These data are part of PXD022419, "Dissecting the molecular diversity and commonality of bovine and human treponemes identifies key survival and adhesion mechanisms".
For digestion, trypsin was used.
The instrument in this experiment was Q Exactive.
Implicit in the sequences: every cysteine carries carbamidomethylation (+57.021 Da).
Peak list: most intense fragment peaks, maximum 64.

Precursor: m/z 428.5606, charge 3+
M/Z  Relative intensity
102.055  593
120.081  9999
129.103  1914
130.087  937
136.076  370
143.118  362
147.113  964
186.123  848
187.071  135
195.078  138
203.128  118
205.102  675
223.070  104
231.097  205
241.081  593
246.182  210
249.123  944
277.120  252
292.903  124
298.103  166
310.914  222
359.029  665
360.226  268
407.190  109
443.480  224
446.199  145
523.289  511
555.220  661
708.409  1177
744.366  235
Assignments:
y1+	147.113
y2+	246.182
y3+	360.226
y4+	523.289
y6+	708.409
b2+	277.120
y1-H2O+	129.103
y1-NH3+	130.087
b7-NH3+	744.366
a2+	249.123
internal-GK	186.123
internal-EG	187.071
imm(E)	102.055
imm(F)	120.081
imm(Y)	136.076
What it could be: {"FEEGLGKYNVK": "near certain, 99%"}
Mods: none; Precursor error: +3.3 ppm; Explained intensity: 81%; Backbone bonds with an ion: 6 of 10; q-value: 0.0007; Residues whose order the peaks leave open: F1-E2, E3-L5, G6-K7